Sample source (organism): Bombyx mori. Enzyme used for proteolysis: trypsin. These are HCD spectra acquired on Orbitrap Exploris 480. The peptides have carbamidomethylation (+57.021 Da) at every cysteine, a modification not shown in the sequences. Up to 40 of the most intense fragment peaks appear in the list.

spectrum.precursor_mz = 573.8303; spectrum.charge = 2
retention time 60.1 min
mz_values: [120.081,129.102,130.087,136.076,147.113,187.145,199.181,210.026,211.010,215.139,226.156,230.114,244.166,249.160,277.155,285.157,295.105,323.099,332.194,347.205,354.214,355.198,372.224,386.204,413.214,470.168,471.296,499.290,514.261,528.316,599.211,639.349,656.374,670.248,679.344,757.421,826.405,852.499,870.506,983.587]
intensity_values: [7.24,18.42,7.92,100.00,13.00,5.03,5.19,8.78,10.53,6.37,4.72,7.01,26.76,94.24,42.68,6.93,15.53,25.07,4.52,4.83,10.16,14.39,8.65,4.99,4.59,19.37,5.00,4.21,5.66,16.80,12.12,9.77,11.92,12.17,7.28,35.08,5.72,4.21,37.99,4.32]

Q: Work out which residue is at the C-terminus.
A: Lysine, written K.

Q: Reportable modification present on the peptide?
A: None.

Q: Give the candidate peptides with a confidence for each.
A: YLLTQGVQPK
Assignment confidence: secure, 99%

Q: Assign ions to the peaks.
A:
  147.113 y1
  244.166 y2
  372.224 y3
  471.296 y4
  528.316 y5
  656.374 y6
  757.421 y7
  870.506 y8
  983.587 y9
  277.155 b2
  129.102 y1-H2O
  130.087 y1-NH3
  226.156 y2-H2O
  354.214 y3-H2O
  355.198 y3-NH3
  639.349 y6-NH3
  852.499 y8-H2O
  249.160 a2
  187.145 int. LT-CO
  215.139 int. LT
  230.114 int. TQ
  285.157 int. QGV
  386.204 int. TQGV
  413.214 int. QGVQ
  136.076 immonium Y

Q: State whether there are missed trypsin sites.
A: None.

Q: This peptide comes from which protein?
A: GH18 domain-containing protein (100141460, A0A8R2LVZ8), residues 459 to 468 (shared; other genes: 1).

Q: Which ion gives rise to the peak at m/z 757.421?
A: Peak m/z 757.421 -> y7: the last 7 residues (TQGVQPK), charge 1+.

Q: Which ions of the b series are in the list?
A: b2.